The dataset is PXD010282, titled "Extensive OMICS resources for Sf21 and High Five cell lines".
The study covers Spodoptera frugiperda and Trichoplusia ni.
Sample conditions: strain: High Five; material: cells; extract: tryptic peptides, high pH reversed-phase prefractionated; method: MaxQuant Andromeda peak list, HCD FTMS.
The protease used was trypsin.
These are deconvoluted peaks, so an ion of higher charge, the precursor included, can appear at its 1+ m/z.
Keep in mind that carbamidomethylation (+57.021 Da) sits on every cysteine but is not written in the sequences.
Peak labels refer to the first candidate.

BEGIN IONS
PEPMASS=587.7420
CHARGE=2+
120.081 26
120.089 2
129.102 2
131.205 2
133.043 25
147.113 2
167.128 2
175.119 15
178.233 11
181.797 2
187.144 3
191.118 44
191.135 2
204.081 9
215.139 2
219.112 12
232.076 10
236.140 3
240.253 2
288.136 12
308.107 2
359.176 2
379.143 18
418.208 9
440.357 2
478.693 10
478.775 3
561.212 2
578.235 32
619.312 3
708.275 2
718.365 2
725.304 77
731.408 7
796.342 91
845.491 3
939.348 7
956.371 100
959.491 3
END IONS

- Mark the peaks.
  y1 +R at 175.119; y3 +QD at 418.208; y4 +C at 578.235; y5 +F at 725.304; y6 +A at 796.342; y7 +C at 956.371; y7 2+ at 478.693; b2 +AF at 219.112; b3 +C at 379.143; y4-NH3 at 561.212; y5-NH3 at 708.275; y7-NH3 at 939.348; a2 at 191.118; internal-CA-CO at 204.081; internal-CA at 232.076; internal-FC at 308.107; immonium F at 120.081; immonium C(cam) at 133.043

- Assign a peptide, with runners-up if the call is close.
  1. AFCAFCQDR [almost certain, 99%]

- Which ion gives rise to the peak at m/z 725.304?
  The ion y5 accounts for m/z 725.304: the last 5 residues (FCQDR), charge 1+.

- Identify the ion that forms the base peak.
  Peak m/z 956.371 -> y7: the last 7 residues (CAFCQDR), charge 1+.